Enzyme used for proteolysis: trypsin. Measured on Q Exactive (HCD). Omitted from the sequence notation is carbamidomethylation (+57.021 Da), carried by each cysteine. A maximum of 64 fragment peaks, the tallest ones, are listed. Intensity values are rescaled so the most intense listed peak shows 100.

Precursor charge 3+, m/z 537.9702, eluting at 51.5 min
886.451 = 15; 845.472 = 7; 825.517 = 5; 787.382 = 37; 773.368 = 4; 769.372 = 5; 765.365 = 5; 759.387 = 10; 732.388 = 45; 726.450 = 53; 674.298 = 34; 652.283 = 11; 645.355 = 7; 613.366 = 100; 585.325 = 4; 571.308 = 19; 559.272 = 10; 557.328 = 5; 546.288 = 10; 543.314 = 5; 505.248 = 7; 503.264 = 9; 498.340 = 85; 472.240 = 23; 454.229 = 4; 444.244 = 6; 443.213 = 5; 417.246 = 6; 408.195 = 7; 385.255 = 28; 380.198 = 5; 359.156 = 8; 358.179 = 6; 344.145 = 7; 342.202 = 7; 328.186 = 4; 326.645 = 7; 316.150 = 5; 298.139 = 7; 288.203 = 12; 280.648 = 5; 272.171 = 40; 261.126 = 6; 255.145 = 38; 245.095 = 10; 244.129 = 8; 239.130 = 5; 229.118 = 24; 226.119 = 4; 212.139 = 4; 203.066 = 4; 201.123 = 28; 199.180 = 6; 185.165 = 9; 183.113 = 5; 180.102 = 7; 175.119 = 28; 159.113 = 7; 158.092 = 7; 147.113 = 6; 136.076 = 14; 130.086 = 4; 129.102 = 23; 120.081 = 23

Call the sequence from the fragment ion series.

The precursor has m/z 537.9702 and charge 3+, which gives a neutral mass of 1610.889 Da.

y ladder as read from the C-terminus, with water plus a proton (19.018) as the base:
y1 175.119: +156.101 = R
y2 272.171: +97.052 = P
y3 385.255: +113.084 = L/I
y4 498.340: +113.085 = L/I
y5 613.366: +115.026 = D
y6 726.450: +113.084 = L/I
y7 825.517: +99.067 = V
Beyond the last y ion, up to the whole peptide (MH+): 786.38 = an unresolved gap

b ladder, read from the N-terminal end, beginning with a proton (1.007):
b2 203.066: +202.059 = a gap consistent with A + M, or D + S
b3 316.150: +113.084 = L/I
b4 444.244: +128.094 = K
b5 559.272: +115.028 = D
b6 674.298: +115.026 = D
b7 787.382: +113.084 = L/I
b8 886.451: +99.069 = V

Putting the steps together: [202.059 Da]LKDDLVLDLLPR. This is not a full sequence. L = Leu or Ile.

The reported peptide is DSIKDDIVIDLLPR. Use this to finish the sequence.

DS accounts for the 202.059 gap (calc. 202.059).
Peptide mass: 1610.888 Da (calculated).

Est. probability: 0.99
Peak annotations: y1 = 175.119, y2 = 272.171, y3 = 385.255, y4 = 498.340, y5 = 613.366, y6 = 726.450, y7 = 825.517, b2 = 203.066, b3 = 316.150, b4 = 444.244, b5 = 559.272, b6 = 674.298, b7 = 787.382, b8 = 886.451, y1-NH3 = 158.092, y2-NH3 = 255.145, b3-H2O = 298.139, b7-H2O = 769.372, a7 = 759.387, internal SI-H2O = 183.113, internal SI = 201.123, internal DI = 229.118, internal KD = 244.129, internal DIV = 328.186, internal IDL = 342.202, internal DDI = 344.145, internal KDD = 359.156, internal DDIV = 443.213, internal IKDD = 472.240
Probable co-eluting peptide: IM[Oxidation]FPM[Oxidation]IISVEEIR, charge 3, m/z 537.28; its peaks: b2 = 261.126, y2 = 288.203, b3 = 408.195, y3 = 417.246, b4 = 505.248, y4 = 546.288, y5 = 645.355, b5 = 652.283, y6 = 732.388, b6 = 765.365, y7 = 845.472